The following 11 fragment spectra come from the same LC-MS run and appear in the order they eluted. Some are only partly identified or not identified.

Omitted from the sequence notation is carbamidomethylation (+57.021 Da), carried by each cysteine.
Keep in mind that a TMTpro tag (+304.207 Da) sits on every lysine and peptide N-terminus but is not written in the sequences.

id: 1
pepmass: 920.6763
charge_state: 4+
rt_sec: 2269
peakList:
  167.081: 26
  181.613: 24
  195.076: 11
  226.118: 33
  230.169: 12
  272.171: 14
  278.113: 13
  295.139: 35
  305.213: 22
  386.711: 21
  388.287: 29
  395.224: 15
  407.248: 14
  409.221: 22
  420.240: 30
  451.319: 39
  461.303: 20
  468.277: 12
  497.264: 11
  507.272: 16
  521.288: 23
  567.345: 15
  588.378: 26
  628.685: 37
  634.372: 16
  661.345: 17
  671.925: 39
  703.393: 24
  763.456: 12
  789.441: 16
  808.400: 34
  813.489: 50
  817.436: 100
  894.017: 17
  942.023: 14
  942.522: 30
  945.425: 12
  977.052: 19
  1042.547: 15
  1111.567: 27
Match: DTLS(+79.97)NPQS(+79.97)PQPS(+79.97)PYNS(+79.97)PKPQHK
Confidence: 0.75
Could also be: DTLS(+79.97)NPQSPQPS(+79.97)PY(+79.97)NS(+79.97)PKPQHK [0.10]; DTLS(+79.97)NPQS(+79.97)PQPSPY(+79.97)NS(+79.97)PKPQHK [0.10]
These differ only in where the modification sits.
Observed mass: 3678.676 Da
Ions assigned for the leading candidate: 226.118 internal PQ, 278.113 internal YN, 305.213 tag ion, 407.248 y4++, 420.240 b1, 451.319 y1, 521.288 b2, 588.378 y2, 634.372 b3, 671.925 y6++, 703.393 b4-H3PO4, 763.456 y8-H3PO4++, 813.489 y4, 817.436 b5-H3PO4, 1042.547 b7-H3PO4

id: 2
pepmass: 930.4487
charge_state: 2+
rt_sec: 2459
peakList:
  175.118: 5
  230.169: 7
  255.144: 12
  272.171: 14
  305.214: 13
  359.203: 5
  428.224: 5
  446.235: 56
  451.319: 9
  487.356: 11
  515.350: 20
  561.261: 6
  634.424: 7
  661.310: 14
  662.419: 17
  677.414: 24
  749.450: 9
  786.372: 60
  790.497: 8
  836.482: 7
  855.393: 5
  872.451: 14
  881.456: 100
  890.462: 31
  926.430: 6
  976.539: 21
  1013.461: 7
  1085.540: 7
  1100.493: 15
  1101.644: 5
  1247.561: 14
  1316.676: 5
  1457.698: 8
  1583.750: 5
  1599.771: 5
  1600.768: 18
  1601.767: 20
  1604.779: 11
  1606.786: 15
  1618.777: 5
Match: PLFSSAS(+79.97)PQDSSPR
Confidence: 0.99
Could also be: none close
Matched intensity: 67%; Bond coverage: 10 of 13; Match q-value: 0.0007; Observed mass: 1858.883 Da
Ions assigned: 175.118 y1, 255.144 y2-NH3, 272.171 y2, 305.214 tag ion, 359.203 y3, 428.224 y4-H2O, 446.235 y4, 487.356 a2, 515.350 b2, 561.261 y5, 634.424 a3, 662.419 b3, 749.450 b4, 786.372 y7, 836.482 b5, 855.393 y8-H3PO4, 881.456 precursor-H3PO4++, 926.430 y9-H3PO4, 976.539 b7-H3PO4, 1013.461 y10-H3PO4, 1100.493 y11-H3PO4, 1247.561 y12-H3PO4, 1316.676 b10-H3PO4

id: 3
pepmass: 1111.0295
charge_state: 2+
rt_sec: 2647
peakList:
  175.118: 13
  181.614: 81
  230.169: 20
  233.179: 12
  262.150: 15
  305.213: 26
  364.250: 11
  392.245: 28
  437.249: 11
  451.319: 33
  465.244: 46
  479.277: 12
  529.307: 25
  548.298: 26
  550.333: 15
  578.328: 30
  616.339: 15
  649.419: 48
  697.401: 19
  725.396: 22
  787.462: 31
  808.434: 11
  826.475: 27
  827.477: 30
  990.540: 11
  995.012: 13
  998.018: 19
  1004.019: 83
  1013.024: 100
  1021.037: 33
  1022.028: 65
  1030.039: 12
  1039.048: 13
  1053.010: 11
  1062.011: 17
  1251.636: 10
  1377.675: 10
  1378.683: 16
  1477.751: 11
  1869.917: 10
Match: none found
Observed mass: 2220.044 Da

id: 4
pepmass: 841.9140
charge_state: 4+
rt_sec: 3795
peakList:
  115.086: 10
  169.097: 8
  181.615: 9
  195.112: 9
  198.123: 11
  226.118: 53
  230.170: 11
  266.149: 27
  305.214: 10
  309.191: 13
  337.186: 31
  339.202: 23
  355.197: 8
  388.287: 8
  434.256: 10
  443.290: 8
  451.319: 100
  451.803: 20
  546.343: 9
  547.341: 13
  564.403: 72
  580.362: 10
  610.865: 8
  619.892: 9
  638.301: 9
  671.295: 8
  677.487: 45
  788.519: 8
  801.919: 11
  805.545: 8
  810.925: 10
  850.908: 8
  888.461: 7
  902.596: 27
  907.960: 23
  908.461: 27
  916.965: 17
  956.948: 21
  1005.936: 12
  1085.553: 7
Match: KRES(+79.97)ESES(+79.97)DET(+79.97)PPAAPQLIK
Confidence: 0.45
Could also be: KRES(+79.97)ES(+79.97)ESDET(+79.97)PPAAPQLIK [0.30]; KRES(+79.97)ES(+79.97)ES(+79.97)DETPPAAPQLIK [0.15]
These differ only in where the modification sits.
Observed mass: 3363.627 Da
Ions assigned for the leading candidate: 169.097 internal PA, 195.112 internal PP, 198.123 internal PQ-CO, 226.118 internal PQ, 266.149 internal PPA, 305.214 tag ion, 337.186 internal PPAA, 339.202 internal PQL, 443.290 y5-NH3++, 451.319 y1, 451.803 y5++, 546.343 b4-H3PO4++, 564.403 y2, 610.865 b5-H3PO4++, 619.892 y9++, 677.487 y3, 788.519 y4-NH3, 805.545 y4, 902.596 y5

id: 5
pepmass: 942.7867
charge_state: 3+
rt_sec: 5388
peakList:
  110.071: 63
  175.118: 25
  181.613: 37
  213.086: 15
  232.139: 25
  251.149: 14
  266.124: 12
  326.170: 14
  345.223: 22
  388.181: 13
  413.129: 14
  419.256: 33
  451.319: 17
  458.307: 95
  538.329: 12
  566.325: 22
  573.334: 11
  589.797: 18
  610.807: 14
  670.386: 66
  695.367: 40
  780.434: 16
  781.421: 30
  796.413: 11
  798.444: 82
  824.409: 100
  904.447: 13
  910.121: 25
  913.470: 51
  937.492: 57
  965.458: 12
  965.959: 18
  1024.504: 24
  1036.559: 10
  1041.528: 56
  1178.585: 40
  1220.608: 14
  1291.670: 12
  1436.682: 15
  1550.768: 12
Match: NFEELVS(+79.97)DSELHQDQPDILGR as its M+1 isotope
Confidence: 0.95
Could also be: none close
Matched intensity: 88%; Bond coverage: 17 of 20; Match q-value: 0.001; Observed mass: 2825.338 Da (M+1 peak)
Ions assigned: 110.071 imm. H, 175.118 y1, 213.086 internal PD, 232.139 y2, 251.149 internal LH, 266.124 internal HQ, 326.170 internal PDI, 345.223 y3, 419.256 b1, 458.307 y4, 538.329 a2, 566.325 b2, 573.334 y5, 589.797 y10++, 670.386 y6, 695.367 b3, 780.434 y7-H2O, 781.421 y7-NH3, 796.413 a4, 798.444 y7, 824.409 b4, 913.470 y8, 937.492 b5, 965.458 b14-H3PO4++, 965.959 b14-H3PO4++ isotope, 1024.504 y9-NH3, 1036.559 b6, 1041.528 y9, 1178.585 y10, 1220.608 b8-H3PO4, 1291.670 y11, 1436.682 b10-H3PO4

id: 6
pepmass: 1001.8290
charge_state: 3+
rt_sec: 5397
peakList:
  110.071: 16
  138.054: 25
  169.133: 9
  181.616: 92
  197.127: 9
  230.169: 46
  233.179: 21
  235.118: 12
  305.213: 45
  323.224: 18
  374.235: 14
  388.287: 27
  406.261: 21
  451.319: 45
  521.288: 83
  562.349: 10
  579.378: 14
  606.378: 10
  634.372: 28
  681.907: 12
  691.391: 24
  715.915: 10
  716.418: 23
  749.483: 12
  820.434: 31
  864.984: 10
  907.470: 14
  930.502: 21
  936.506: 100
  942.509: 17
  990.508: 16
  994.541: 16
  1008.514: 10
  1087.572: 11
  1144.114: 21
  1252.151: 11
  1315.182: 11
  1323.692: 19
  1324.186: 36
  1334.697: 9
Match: TDLGESTAS(+79.97)LDS(+79.97)IVRDEGIQK as its M+1 isotope
Confidence: 0.95
Could also be: none close
Matched intensity: 41%; Bond coverage: 10 of 20; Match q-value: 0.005; Observed mass: 3002.465 Da (M+1 peak)
Ions assigned: 305.213 tag ion, 406.261 b1, 451.319 y1, 521.288 b2, 562.349 y2-NH3, 579.378 y2, 606.378 a3, 634.372 b3, 691.391 b4, 715.915 y10-H3PO4++, 716.418 y10-H3PO4++ isotope, 749.483 y4, 820.434 b5, 907.470 b6, 990.508 b7-H2O, 1008.514 b7

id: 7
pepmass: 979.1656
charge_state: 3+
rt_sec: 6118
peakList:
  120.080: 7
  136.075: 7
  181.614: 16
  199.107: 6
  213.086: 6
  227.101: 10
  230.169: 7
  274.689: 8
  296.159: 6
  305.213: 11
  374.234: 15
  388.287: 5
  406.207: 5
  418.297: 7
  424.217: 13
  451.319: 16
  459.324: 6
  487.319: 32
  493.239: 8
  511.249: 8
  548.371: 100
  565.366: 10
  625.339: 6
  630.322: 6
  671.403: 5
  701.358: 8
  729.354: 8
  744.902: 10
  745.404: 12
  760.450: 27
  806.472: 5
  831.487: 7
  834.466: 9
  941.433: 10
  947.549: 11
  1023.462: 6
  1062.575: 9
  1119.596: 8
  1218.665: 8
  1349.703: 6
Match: SLPS(+79.97)YLN(+0.98)GVMPPTQSFAPDPK
Confidence: 0.90
Could also be: none close
Matched intensity: 71%; Bond coverage: 5 of 20; Observed mass: 2934.475 Da
Ions assigned: 120.080 imm. F, 136.075 imm. Y, 199.107 internal PT, 213.086 internal PD, 274.689 y2++, 296.159 internal PPT, 305.213 tag ion, 424.217 internal PPTQ, 451.319 y1, 487.319 b2-H2O, 511.249 internal PPTQS, 548.371 y2, 671.403 b4-H3PO4, 744.902 y11++, 745.404 y11++ isotope, 760.450 y4, 831.487 y5, 834.466 b5-H3PO4, 947.549 b6-H3PO4, 1062.575 b7-H3PO4, 1119.596 b8-H3PO4, 1218.665 b9-H3PO4, 1349.703 b10-H3PO4

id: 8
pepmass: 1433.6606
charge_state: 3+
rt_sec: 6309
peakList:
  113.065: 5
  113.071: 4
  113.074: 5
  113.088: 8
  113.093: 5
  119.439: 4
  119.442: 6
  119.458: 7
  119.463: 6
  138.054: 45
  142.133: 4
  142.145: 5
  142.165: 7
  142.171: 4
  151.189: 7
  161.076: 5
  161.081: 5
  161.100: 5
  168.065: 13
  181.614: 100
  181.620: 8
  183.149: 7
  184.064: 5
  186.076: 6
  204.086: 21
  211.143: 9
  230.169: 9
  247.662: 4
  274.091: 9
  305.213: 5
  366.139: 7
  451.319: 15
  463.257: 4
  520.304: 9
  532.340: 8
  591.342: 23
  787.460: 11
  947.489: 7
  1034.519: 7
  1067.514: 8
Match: SQAPVCSPLVFS(+79.97)DPLMGPASASSSN(+0.98)PSSSPDDDSSK as its M+1 isotope
Confidence: 0.30
Could also be: SQAPVCSPLVFSDPLMGPASASSSNPSSS(+79.97)PDDDSSK as its M+2 isotope [0.10]
Observed mass: 4297.960 Da (M+1 peak)
Ions assigned for the leading candidate: 305.213 tag ion, 451.319 y1, 520.304 b2, 591.342 b3, 787.460 b5, 947.489 b6, 1034.519 b7, 1067.514 y7

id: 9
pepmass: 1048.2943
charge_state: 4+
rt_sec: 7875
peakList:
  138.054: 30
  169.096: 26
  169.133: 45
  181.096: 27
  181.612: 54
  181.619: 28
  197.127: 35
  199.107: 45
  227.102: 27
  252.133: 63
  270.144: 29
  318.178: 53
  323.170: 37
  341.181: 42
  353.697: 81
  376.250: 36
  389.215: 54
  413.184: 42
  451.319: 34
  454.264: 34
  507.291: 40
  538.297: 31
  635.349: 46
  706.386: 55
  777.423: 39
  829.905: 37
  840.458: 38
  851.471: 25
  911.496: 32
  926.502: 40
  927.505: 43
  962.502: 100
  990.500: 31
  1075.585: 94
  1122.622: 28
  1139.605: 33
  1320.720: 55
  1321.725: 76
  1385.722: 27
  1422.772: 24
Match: AMQAAGQIPATALLPTMT(+79.97)PDGLAVTPTPVPVVGSQM(+15.99)TR as its M+1 isotope
Confidence: 0.15
Could also be: AMQAAGQIPATALLPTMTPDGLAVTPT(+79.97)PVPVVGSQM(+15.99)TR as its M+1 isotope [0.15]; AMQAAGQIPATALLPTMTPDGLAVT(+79.97)PTPVPVVGSQM(+15.99)TR as its M+1 isotope [0.15]; AMQAAGQIPAT(+79.97)ALLPTMTPDGLAVTPTPVPVVGSQM(+15.99)TR as its M+1 isotope [0.10]
These differ only in where the modification sits.
Observed mass: 4189.148 Da (M+1 peak)
Ions assigned for the leading candidate: 252.133 internal PAT-H2O, 270.144 internal PAT, 341.181 internal PATA, 376.250 b1, 454.264 internal PATAL, 507.291 b2, 635.349 b3, 706.386 b4, 777.423 b5, 926.502 y9-CH4SO, 927.505 y9-CH4SO isotope, 962.502 b7, 990.500 y9, 1075.585 b8, 1122.622 y11-CH4SO, 1320.720 y13-CH4SO, 1321.725 y13-CH4SO isotope

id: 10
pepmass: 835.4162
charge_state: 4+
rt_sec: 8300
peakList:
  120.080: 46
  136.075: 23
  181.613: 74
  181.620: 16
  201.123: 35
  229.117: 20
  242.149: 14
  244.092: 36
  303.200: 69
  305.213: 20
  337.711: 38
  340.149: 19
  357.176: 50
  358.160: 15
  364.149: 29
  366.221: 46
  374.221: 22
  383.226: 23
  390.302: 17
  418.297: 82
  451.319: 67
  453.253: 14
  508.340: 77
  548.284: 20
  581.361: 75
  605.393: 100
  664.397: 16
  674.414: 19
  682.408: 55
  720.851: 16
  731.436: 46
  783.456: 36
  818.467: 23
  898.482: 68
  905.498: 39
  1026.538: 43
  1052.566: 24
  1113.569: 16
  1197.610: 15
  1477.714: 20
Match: LYTTDQSTFDILQDLEFSSGS(+79.97)PGK as its M+1 isotope
Confidence: 0.99
Could also be: none close
Matched intensity: 86%; Bond coverage: 10 of 23; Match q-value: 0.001; Observed mass: 3337.636 Da (M+1 peak)
Ions assigned: 120.080 imm. F, 136.075 imm. Y, 201.123 internal DI-CO, 229.117 internal DI, 242.149 internal LQ, 244.092 internal DQ, 303.200 y3++, 305.213 tag ion, 337.711 y4-H3PO4++, 340.149 internal DLE-H2O, 357.176 internal LQD, 358.160 internal DLE, 364.149 internal TFD, 366.221 y5-H3PO4++, 390.302 a1, 418.297 b1, 451.319 y1, 453.253 y7-H3PO4++, 508.340 y2, 581.361 b2, 605.393 y3, 664.397 b3-H2O, 674.414 y4-H3PO4, 682.408 b3, 731.436 y5-H3PO4, 783.456 b4, 818.467 y6-H3PO4, 898.482 b5, 905.498 y7-H3PO4, 1026.538 b6, 1052.566 y8-H3PO4, 1113.569 b7

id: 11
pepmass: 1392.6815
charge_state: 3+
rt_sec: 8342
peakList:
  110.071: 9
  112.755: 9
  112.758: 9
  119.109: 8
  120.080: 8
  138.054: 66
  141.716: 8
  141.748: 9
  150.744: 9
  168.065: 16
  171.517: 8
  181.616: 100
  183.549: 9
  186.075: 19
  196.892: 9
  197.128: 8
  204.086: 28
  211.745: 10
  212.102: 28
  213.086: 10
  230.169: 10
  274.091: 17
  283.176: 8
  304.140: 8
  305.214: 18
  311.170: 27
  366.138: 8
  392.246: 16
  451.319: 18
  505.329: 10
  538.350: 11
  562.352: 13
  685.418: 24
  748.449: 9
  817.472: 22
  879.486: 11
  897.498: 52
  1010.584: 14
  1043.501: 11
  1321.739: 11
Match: SLGSVS(+79.97)PSSSGFSS(+79.97)PHSGSTISIPFPNVLPDFSK as its M+1 isotope
Confidence: 0.25
Could also be: SLGSVS(+79.97)PSSSGFSSPHSGSTIS(+79.97)IPFPNVLPDFSK as its M+1 isotope [0.10]; SLGSVS(+79.97)PSSSGFSSPHSGS(+79.97)TISIPFPNVLPDFSK as its M+1 isotope [0.05]; SLGSVS(+79.97)PSSSGFSSPHS(+79.97)GSTISIPFPNVLPDFSK as its M+1 isotope [0.05]
These differ only in where the modification sits.
Observed mass: 4175.023 Da (M+1 peak)
Ions assigned for the leading candidate: 110.071 imm. H, 120.080 imm. F, 305.214 tag ion, 311.170 internal PNV, 392.246 b1, 451.319 y1, 505.329 b2, 538.350 y2, 562.352 b3, 685.418 y3, 748.449 b5, 817.472 b6-H3PO4, 879.486 y5-H2O, 897.498 y5, 1010.584 y6

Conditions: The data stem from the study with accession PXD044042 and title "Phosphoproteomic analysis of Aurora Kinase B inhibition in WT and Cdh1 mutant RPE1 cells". The specimen is from Homo sapiens. The study asks how inhibition of Aurora kinase B with barasertib changes protein phosphorylation in wild-type and Cdh1 mutant RPE1 cells. Conditions were multiplexed with TMT16 labelling, and phosphopeptides were enriched and analysed; both runs hold the pooled labelled mix. Experimental condition: strain: RPE1; material: cells; tmt mix: wild type and Cdh1 mutant, barasertib and untreated. Cleavage enzyme: trypsin. Acquisition: HCD on Orbitrap Eclipse.